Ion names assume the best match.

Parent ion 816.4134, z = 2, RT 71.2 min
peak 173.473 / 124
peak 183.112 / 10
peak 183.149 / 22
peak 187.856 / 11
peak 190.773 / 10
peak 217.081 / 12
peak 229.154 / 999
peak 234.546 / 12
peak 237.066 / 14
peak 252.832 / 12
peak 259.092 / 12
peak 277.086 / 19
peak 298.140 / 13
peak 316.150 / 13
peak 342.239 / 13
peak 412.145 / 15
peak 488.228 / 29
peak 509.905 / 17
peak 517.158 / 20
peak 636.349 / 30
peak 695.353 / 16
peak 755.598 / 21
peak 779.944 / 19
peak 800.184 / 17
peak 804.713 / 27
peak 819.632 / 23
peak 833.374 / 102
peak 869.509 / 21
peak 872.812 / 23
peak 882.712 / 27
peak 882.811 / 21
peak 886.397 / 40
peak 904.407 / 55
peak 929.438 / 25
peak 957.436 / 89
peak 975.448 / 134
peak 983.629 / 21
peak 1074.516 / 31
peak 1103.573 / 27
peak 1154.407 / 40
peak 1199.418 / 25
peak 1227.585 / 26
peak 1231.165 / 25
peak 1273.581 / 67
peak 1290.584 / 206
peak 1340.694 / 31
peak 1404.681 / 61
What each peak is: 229.15 y2 | 342.24 y3 | 259.09 b2 | 833.37 b7 | 904.41 b8 | 975.45 b9 | 488.23 b9++ | 1074.52 b10 | 1290.58 b12 | 517.16 b4-H2O | 886.40 b8-H2O | 957.44 b9-H2O | 1273.58 b12-NH3 | 217.08 int(TD) | 277.09 int(EM[+15.9949]) | 298.14 int(VTD-H2O) | 316.15 int(VTD)
Proposed peptides:
1. EEEM[+15.9949]KGIAAVTDIPL, 99%
Mods: oxidation on M4
Mass error: -0.1 ppm
Explained intensity: 71%
Bonds covered: 7 of 14

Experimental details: Biological source: Homo sapiens. Peptides presented by HLA-DQ8 were immunopurified from one EBV-transformed B lymphoblastoid cell line to identify linear, spliced and modified peptides. The design is a single sample split into HPLC fractions, with no comparison between conditions. The sample: material: B lymphoblastoid cells (EBV-transformed), HLA-DQ8 immunopurified peptides; extract: anti-HLA-DQ immunoaffinity, acid elution. No protease digestion was performed before the peptides were measured. Instrument | Orbitrap Fusion.